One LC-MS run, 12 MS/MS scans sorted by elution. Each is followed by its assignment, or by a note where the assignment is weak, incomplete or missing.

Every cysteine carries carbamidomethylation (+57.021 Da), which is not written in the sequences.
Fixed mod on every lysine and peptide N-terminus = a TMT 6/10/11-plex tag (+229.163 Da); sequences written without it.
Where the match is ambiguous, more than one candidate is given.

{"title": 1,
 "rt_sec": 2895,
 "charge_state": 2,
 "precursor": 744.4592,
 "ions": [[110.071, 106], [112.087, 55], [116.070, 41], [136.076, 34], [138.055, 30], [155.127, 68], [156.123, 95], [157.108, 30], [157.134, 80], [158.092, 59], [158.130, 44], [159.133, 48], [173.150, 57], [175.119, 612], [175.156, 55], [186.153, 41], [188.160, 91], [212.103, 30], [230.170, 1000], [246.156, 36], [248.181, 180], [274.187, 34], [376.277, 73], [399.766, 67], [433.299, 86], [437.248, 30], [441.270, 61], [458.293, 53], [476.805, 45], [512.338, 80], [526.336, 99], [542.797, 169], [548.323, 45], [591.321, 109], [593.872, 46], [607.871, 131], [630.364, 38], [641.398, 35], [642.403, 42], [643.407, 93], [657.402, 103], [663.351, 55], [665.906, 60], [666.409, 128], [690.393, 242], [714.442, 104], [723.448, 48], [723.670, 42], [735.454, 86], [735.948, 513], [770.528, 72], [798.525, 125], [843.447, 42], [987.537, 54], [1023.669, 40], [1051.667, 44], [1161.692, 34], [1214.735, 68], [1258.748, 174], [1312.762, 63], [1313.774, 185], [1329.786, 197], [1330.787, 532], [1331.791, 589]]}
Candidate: PNKPGVYVR
Assignment confidence: 0.99
Could also be: none close
Peak annotations: y(1) = 175.119, y(2) = 274.187, y(3) = 437.248, y(6) = 690.393, y(8) = 1161.692, b(2) = 441.270, b(3) = 798.525, b(5)(2+) = 476.805, b(6) = 1051.667, b(6)(2+) = 526.336, b(7) = 1214.735, b(7)(2+) = 607.871, b(8)(2+) = 657.402, y(1)-H2O = 157.108, y(1)-NH3 = 158.092, a(3) = 770.528, a(6) = 1023.669, parent-H2O(2+) = 735.454, parent-NH3(2+) = 735.948, internal KPG = 512.338, Imm-R-NH3 = 112.087, Imm-Y = 136.076, intact tag = 230.170

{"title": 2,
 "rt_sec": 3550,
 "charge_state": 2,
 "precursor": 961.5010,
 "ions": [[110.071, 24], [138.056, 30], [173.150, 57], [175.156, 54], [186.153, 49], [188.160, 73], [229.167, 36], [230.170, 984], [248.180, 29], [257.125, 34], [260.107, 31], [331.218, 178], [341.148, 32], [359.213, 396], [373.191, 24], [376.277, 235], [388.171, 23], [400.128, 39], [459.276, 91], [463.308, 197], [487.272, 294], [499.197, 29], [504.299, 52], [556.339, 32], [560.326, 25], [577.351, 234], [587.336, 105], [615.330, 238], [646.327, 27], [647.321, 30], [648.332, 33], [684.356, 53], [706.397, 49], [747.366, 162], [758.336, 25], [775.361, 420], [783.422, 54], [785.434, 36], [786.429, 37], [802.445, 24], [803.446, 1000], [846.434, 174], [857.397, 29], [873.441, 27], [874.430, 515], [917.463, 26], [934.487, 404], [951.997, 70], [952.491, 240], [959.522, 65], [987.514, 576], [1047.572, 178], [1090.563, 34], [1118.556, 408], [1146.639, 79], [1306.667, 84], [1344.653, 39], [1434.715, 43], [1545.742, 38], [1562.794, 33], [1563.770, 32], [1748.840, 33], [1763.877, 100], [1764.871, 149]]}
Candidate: EQQCVIMPENSK selected as M+1
Assignment confidence: 0.99
Could also be: none close
Peak annotations: y(1) = 376.277, y(2) = 463.308, y(3) = 577.351, y(4) = 706.397, y(5) = 803.446, y(6) = 934.487, y(7) = 1047.572, y(8) = 1146.639, y(9) = 1306.667, y(11) = 1562.794, b(1) = 359.213, b(2) = 487.272, b(3) = 615.330, b(4) = 775.361, b(5) = 874.430, b(6) = 987.514, b(7) = 1118.556, b(9) = 1344.653, y(3)-NH3 = 560.326, y(5)-H2O = 785.434, y(6)-NH3 = 917.463, b(4)-NH3 = 758.336, b(5)-NH3 = 857.397, a(1) = 331.218, a(2) = 459.276, a(3) = 587.336, a(4) = 747.366, a(5) = 846.434, a(6) = 959.522, a(7) = 1090.563, parent-H2O(2+) = 951.997, parent-NH3(2+) = 952.491, internal QQ = 257.125, internal CV = 260.107, internal PEN = 341.148, internal CVI = 373.191, intact tag = 230.170

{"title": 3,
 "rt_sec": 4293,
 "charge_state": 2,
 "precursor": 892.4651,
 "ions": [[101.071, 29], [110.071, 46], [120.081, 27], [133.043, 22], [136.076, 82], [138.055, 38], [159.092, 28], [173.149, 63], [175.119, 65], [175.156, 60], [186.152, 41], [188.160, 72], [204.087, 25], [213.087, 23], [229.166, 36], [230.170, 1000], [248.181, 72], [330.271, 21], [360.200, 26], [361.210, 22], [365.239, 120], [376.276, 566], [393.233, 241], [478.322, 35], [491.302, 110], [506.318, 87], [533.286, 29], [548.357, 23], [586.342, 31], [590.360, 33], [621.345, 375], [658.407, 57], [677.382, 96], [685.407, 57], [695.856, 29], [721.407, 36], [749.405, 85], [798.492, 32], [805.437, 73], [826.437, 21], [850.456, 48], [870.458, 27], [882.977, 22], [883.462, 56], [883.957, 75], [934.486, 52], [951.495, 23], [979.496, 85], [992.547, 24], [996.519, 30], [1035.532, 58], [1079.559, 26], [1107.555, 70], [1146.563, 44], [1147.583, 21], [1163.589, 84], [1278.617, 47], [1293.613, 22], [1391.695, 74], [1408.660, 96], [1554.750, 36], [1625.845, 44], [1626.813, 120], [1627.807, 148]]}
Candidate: YLDQTEQWDK
Assignment confidence: 0.99
Could also be: none close
Peak annotations: y(1) = 376.276, y(2) = 491.302, y(3) = 677.382, y(4) = 805.437, y(5) = 934.486, y(6) = 1035.532, y(7) = 1163.589, y(8) = 1278.617, y(9) = 1391.695, b(1) = 393.233, b(2) = 506.318, b(3) = 621.345, b(4) = 749.405, b(5) = 850.456, b(6) = 979.496, b(7) = 1107.555, b(9) = 1408.660, y(7)-NH3 = 1146.563, a(1) = 365.239, a(2) = 478.322, a(4) = 721.407, a(6) = 951.495, a(7) = 1079.559, parent-H2O(2+) = 883.462, parent-NH3(2+) = 883.957, Imm-Q = 101.071, Imm-Y = 136.076, Imm-W = 159.092, intact tag = 230.170

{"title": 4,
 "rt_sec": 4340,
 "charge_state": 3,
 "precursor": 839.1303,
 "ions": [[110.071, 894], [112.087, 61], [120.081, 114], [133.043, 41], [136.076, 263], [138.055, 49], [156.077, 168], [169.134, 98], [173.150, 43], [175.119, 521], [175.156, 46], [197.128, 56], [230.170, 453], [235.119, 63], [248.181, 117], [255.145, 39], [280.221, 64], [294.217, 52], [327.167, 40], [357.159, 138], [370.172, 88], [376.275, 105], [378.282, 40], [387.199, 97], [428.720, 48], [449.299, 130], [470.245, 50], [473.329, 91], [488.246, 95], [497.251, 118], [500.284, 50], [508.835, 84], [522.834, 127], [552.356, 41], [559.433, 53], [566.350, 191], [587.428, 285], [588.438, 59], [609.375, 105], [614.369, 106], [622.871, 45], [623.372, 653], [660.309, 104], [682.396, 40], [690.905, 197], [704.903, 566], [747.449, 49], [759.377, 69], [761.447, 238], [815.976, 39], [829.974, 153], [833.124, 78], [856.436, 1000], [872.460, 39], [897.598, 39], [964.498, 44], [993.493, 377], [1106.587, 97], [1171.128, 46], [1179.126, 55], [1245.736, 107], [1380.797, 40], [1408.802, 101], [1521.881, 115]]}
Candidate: KPVNFSNYIHPVCLPDR selected as M+1
Assignment confidence: 0.99
Could also be: none close
Peak annotations: y(1) = 175.119, y(3) = 387.199, y(4) = 500.284, y(5) = 660.309, y(6) = 759.377, y(7) = 856.436, y(7)(2+) = 428.720, y(8) = 993.493, y(8)(2+) = 497.251, y(9) = 1106.587, b(1) = 587.428, b(1)(2+) = 294.217, b(4) = 897.598, b(4)(2+) = 449.299, b(5)(2+) = 522.834, b(6)(2+) = 566.350, b(7) = 1245.736, b(7)(2+) = 623.372, b(8) = 1408.802, b(8)(2+) = 704.903, b(9) = 1521.881, b(9)(2+) = 761.447, b(10)(2+) = 829.974, y(3)-NH3 = 370.172, y(8)-H2O(2+) = 488.246, b(7)-H2O(2+) = 614.369, a(1) = 559.433, a(8) = 1380.797, parent-NH3(3+) = 833.124, internal PV-CO = 169.134, internal PV = 197.128, internal HP = 235.119, internal PVC = 357.159, internal PVCL = 470.245, Imm-H = 110.071, Imm-R-NH3 = 112.087, Imm-F = 120.081, Imm-C(cam) = 133.043, Imm-Y = 136.076, intact tag = 230.170

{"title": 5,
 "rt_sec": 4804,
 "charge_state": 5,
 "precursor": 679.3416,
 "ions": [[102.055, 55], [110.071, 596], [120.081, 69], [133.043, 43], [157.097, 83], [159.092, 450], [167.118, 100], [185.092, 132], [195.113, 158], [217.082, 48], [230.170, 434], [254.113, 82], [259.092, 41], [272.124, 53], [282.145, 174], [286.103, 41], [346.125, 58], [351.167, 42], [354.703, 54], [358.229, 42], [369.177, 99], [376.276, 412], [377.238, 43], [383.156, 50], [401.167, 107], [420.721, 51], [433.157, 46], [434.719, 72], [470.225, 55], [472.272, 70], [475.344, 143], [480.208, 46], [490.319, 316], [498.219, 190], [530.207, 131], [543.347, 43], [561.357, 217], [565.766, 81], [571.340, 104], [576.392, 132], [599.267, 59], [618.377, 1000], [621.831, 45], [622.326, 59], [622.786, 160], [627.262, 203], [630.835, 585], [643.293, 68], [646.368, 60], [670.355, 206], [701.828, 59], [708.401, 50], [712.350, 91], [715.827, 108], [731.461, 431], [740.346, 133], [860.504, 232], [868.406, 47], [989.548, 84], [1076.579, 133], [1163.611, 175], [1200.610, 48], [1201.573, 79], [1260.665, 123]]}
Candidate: QNVHCFDNWWLEELHNQAQHTVK selected as M+1
Assignment confidence: 0.95
Could also be: none close
Peak annotations: y(1) = 376.276, y(2) = 475.344, y(3) = 576.392, b(1) = 358.229, b(2) = 472.272, b(3) = 571.340, b(4) = 708.401, b(4)(2+) = 354.703, b(5)(2+) = 434.719, b(7)(2+) = 565.766, b(8)(2+) = 622.786, b(9)(2+) = 715.827, a(3) = 543.347, Imm-E = 102.055, Imm-H = 110.071, Imm-F = 120.081, Imm-C(cam) = 133.043, Imm-W = 159.092, intact tag = 230.170

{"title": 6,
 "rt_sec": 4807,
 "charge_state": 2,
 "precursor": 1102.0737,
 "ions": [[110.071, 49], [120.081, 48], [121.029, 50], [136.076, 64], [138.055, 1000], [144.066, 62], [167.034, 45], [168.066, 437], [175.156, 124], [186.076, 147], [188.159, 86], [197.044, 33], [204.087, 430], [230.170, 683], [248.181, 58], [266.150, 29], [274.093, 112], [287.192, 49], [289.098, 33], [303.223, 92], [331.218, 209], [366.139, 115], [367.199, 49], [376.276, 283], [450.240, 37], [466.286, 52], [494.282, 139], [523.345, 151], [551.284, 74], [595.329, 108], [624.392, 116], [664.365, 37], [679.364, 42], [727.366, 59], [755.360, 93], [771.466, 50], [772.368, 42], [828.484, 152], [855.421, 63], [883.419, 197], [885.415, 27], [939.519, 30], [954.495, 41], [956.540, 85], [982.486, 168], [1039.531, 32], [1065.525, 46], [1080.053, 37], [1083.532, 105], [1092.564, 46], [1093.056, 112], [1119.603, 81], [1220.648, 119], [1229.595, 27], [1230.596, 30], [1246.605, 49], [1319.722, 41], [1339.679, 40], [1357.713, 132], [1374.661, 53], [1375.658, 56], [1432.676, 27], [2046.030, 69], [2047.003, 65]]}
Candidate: TYTCQVTYQGFTFK selected as M+1
Assignment confidence: 0.99
Could also be: none close
Peak annotations: y(1) = 376.276, y(2) = 523.345, y(3) = 624.392, y(4) = 771.466, y(5) = 828.484, y(6) = 956.540, y(7) = 1119.603, y(8) = 1220.648, y(9) = 1319.722, b(1) = 331.218, b(2) = 494.282, b(3) = 595.329, b(4) = 755.360, b(5) = 883.419, b(6) = 982.486, b(7) = 1083.532, b(8) = 1246.605, b(9) = 1374.661, y(6)-NH3 = 939.519, b(7)-H2O = 1065.525, a(1) = 303.223, a(2) = 466.286, a(4) = 727.366, a(5) = 855.421, a(6) = 954.495, parent-H2O(2+) = 1092.564, parent-NH3(2+) = 1093.056, Imm-F = 120.081, Imm-Y = 136.076, intact tag = 230.170, b(9)+i = 1375.658

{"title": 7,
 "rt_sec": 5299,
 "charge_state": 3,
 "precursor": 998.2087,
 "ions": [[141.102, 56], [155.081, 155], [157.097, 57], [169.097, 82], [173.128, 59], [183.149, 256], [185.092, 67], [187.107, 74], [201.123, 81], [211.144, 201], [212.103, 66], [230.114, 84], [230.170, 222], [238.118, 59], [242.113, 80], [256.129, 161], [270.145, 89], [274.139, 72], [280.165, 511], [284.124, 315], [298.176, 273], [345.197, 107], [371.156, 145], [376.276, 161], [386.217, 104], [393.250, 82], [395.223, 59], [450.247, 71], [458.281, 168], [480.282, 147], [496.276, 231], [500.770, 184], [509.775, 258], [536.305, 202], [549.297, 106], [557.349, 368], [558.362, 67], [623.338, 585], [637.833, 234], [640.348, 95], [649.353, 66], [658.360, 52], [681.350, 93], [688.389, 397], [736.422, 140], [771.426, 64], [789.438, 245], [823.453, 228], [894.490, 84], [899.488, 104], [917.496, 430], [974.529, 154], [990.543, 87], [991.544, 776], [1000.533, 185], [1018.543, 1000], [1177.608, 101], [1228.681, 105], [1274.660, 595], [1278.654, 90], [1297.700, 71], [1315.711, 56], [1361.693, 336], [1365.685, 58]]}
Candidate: DIVMTQTPLSLSVSP[Oxidation]GEPASISCK selected as M+1
Assignment confidence: 0.85
Could also be: none close
Peak annotations: y(1) = 376.276, y(2) = 536.305, y(3) = 623.338, y(4) = 736.422, y(5) = 823.453, y(6) = 894.490, y(7) = 991.544, y(7)(2+) = 496.276, y(9) = 1177.608, b(1) = 345.197, b(2) = 458.281, b(3) = 557.349, b(4) = 688.389, b(5) = 789.438, b(6) = 917.496, b(7) = 1018.543, b(9) = 1228.681, b(10) = 1315.711, b(5)-H2O = 771.426, b(6)-H2O = 899.488, b(7)-H2O = 1000.533, b(10)-H2O = 1297.700, a(7) = 990.543, internal PA-CO = 141.102, internal PA = 169.097, internal LS-CO = 173.128, internal PL-CO = 183.149, internal SV = 187.107, internal LS = 201.123, internal PL = 211.144, internal TQ-H2O = 212.103, internal TQ = 230.114, internal PAS-H2O = 238.118, internal PAS = 256.129, internal SVS = 274.139, internal PLS-H2O = 280.165, internal GEP = 284.124, internal PLS = 298.176, intact tag = 230.170

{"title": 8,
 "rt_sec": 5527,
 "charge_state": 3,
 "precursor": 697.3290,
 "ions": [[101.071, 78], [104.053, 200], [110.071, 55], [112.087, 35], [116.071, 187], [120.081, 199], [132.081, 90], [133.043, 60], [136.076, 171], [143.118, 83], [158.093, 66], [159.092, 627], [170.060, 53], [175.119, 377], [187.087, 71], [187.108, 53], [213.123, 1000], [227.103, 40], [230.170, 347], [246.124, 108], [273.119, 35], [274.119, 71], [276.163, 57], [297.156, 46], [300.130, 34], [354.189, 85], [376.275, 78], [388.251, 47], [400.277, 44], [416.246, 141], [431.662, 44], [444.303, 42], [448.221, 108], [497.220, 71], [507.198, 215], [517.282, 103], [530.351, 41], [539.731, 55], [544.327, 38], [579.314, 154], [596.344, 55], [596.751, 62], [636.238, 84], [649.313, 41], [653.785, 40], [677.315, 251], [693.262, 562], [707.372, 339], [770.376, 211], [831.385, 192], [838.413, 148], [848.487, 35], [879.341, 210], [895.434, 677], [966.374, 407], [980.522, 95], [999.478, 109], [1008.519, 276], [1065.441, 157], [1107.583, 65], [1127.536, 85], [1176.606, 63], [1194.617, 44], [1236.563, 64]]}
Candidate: WYQMGIVSW[Oxidation]GEGCDR selected as M+1
Assignment confidence: 0.90
Could also be: none close
Peak annotations: y(1) = 175.119, y(4) = 507.198, y(5) = 636.238, y(6) = 693.262, b(1) = 416.246, b(2) = 579.314, b(3) = 707.372, b(4) = 838.413, b(5) = 895.434, b(6) = 1008.519, b(7) = 1107.583, b(8) = 1194.617, y(1)-NH3 = 158.093, y(2)-NH3 = 273.119, b(8)-H2O = 1176.606, a(1) = 388.251, a(6) = 980.522, internal VS = 187.108, Imm-Q = 101.071, Imm-M = 104.053, Imm-R-NH3 = 112.087, Imm-C(cam) = 133.043, Imm-Y = 136.076, Imm-W = 159.092, intact tag = 230.170

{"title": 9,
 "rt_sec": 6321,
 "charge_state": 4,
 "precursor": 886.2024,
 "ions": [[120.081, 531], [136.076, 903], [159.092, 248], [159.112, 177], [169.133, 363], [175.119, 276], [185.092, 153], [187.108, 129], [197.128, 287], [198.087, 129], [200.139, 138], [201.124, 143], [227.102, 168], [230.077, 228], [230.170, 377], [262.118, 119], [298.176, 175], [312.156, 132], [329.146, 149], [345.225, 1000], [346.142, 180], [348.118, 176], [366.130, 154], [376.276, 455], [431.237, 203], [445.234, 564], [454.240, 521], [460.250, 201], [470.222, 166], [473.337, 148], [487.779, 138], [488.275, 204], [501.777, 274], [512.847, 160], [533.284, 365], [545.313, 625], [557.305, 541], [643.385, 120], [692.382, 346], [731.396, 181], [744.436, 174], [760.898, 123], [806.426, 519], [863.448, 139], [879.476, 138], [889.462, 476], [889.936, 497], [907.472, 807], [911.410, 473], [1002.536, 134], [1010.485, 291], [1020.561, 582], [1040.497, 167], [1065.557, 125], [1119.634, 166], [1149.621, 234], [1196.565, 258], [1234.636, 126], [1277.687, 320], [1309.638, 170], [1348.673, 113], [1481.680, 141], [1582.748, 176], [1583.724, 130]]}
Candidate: SLDFNTLVDNISVDPVTGDLWVGCHPN[Deamidated]GIR selected as M+1
Assignment confidence: 0.90
Could also be: none close
Peak annotations: y(1) = 175.119, y(3) = 345.225, y(4) = 460.250, y(5) = 557.305, y(8) = 911.410, y(9) = 1010.485, y(10) = 1196.565, y(11) = 1309.638, y(13) = 1481.680, y(14) = 1582.748, y(16)(2+) = 889.936, y(19)(2+) = 1040.497, b(3) = 545.313, b(4) = 692.382, b(5) = 806.426, b(6) = 907.472, b(7) = 1020.561, b(8) = 1119.634, b(9) = 1234.636, b(6)-H2O = 889.462, b(7)-H2O = 1002.536, a(6) = 879.476, internal SV-CO = 159.112, internal PV-CO = 169.133, internal SV = 187.108, internal PV = 197.128, internal IS = 201.124, internal DN = 230.077, internal FN = 262.118, internal PVT = 298.176, internal VDP = 312.156, internal VDN = 329.146, internal PVTGD = 470.222, Imm-F = 120.081, Imm-W = 159.092, intact tag = 230.170

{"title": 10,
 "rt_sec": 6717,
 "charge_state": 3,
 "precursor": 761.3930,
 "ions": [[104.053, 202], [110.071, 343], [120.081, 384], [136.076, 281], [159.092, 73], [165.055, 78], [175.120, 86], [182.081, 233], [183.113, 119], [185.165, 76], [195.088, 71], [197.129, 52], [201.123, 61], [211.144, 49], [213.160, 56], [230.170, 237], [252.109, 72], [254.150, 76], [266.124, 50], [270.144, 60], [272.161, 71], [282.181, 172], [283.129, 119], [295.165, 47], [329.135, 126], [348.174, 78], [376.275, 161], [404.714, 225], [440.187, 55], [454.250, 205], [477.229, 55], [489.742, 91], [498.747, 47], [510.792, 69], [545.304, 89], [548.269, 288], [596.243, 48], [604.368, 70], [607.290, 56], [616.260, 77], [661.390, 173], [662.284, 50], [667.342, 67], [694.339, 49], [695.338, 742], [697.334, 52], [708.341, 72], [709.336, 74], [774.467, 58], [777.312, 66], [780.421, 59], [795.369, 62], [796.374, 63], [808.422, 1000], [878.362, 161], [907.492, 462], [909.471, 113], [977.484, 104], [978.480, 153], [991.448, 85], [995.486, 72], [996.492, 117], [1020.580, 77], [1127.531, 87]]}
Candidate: CSAFLVLSALLTDNHGATY
Assignment confidence: 0.99
Could also be: none close
Peak annotations: y(1) = 182.081, y(2) = 283.129, y(6) = 662.284, y(7) = 777.312, y(8) = 878.362, y(9) = 991.448, b(2) = 477.229, b(3) = 548.269, b(4) = 695.338, b(5) = 808.422, b(6) = 907.492, b(7) = 1020.580, a(4) = 667.342, internal LS-H2O = 183.113, internal LV-CO = 185.165, internal HG = 195.088, internal LS = 201.123, internal LV = 213.160, internal NH = 252.109, internal LSA-H2O = 254.150, internal HGA = 266.124, internal LSA = 272.161, Imm-H = 110.071, Imm-F = 120.081, Imm-Y = 136.076, intact tag = 230.170

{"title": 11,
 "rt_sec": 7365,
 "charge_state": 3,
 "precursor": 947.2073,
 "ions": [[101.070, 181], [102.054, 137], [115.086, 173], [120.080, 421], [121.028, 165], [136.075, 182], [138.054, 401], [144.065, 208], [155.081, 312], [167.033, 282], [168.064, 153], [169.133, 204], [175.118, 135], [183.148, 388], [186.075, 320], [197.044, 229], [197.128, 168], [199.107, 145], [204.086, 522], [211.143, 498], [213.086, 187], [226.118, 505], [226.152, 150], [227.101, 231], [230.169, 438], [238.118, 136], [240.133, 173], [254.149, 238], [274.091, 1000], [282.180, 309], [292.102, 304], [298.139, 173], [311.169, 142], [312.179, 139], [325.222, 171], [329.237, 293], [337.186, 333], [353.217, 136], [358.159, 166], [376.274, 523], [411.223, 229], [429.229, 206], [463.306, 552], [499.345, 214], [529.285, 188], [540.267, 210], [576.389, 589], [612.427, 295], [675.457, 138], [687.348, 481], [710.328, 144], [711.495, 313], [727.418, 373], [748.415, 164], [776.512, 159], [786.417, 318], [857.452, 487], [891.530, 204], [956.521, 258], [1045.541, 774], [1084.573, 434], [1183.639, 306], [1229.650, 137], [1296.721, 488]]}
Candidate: VPTAELEDVLPLAEEIN[Deamidated]TVLSK
Assignment confidence: 0.80
Could also be: VPTAELEDVLPLAEEINTVLSK selected as M+1 - 0.15
Peak annotations under the best match: y(1) = 376.274, y(2) = 463.306, y(3) = 576.389, y(4) = 675.457, y(5) = 776.512, y(6) = 891.530, b(1) = 329.237, b(5) = 727.418, b(8) = 1084.573, b(9) = 1183.639, b(10) = 1296.721, a(3) = 499.345, internal PLA = 282.180, internal LED = 358.159, internal PLAE = 411.223, internal PLAEE = 540.267, Imm-E = 102.054, intact tag = 230.169

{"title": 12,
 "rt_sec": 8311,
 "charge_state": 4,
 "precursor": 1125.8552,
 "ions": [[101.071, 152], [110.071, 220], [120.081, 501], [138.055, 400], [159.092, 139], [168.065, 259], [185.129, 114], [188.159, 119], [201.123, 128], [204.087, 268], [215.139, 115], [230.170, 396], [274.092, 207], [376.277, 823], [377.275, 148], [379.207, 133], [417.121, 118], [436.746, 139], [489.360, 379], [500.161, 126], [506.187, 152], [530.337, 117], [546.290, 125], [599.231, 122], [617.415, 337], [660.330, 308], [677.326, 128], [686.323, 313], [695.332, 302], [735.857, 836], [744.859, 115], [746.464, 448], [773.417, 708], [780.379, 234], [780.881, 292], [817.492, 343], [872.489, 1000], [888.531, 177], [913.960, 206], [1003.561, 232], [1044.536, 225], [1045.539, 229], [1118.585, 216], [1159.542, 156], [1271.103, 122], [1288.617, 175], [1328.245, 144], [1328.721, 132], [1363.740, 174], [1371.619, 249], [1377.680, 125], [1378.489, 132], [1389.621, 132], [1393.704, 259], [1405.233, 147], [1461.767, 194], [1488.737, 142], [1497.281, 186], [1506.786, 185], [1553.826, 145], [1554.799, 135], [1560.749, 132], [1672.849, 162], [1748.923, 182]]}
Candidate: GMQGGLVGDDETVALTAFVVIALQHGLAIFQDDAAEQLK selected as M+1
Assignment confidence: 0.98
Could also be: none close
Peak annotations: y(1) = 376.277, y(2) = 489.360, y(3) = 617.415, y(4) = 746.464, y(5) = 817.492, y(6) = 888.531, y(7) = 1003.561, y(8) = 1118.585, y(10) = 1393.704, y(11) = 1506.786, y(22)(2+) = 1328.245, y(23)(2+) = 1363.740, b(3) = 546.290, b(5) = 660.330, b(6) = 773.417, b(7) = 872.489, b(9) = 1044.536, b(10) = 1159.542, b(11) = 1288.617, b(13) = 1488.737, b(15) = 1672.849, b(26)(2+) = 1405.233, b(27)(2+) = 1461.767, b(28)(2+) = 1497.281, b(29)(2+) = 1553.826, b(32)(2+) = 1748.923, b(12)-H2O = 1371.619, internal AL = 185.129, internal TV = 201.123, internal LT = 215.139, internal LQH = 379.207, internal GDDE = 417.121, internal FQDD = 506.187, Imm-Q = 101.071, Imm-H = 110.071, Imm-F = 120.081, intact tag = 230.170, b(9)+i = 1045.539

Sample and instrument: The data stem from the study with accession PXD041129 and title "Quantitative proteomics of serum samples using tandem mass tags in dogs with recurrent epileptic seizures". The sample is from Canis lupus. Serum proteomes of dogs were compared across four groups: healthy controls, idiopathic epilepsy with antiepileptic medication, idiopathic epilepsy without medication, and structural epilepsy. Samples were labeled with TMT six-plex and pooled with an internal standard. Experimental condition: material: serum. Protease: trypsin. The data come from Q Exactive.